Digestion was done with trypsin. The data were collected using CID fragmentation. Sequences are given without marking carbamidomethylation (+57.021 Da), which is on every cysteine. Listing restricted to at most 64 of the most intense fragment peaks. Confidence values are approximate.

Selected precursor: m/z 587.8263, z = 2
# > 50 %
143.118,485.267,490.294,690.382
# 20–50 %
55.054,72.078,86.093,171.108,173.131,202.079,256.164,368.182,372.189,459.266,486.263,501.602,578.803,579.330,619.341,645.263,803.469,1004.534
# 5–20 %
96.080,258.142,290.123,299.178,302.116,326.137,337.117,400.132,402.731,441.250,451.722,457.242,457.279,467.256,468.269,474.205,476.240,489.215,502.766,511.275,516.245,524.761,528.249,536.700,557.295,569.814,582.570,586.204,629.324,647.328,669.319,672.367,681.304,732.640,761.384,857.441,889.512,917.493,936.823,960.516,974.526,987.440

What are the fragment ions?
- V immonium, 72.078
- L/I immonium, 86.093
- a2+, 143.118
- b2+, 171.108
- b3+, 258.142
- b4+, 372.189
- b5-H2O+, 467.256
- b5+, 485.267
- y4+, 490.294
- y9++, 502.766
- y5+, 619.341
- y6-H2O+, 672.367
- y6+, 690.382
- y7+, 803.469
- y8+, 917.493
- y9+, 1004.534

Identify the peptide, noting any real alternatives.
AVSNLAQ(deam)TTLR (confident, 99%)

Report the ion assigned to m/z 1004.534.
m/z 1004.534 is assigned as y9+, that is, the last 9 residues (SNLAQTTLR), charge 1+.

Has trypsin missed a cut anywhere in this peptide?
None were missed.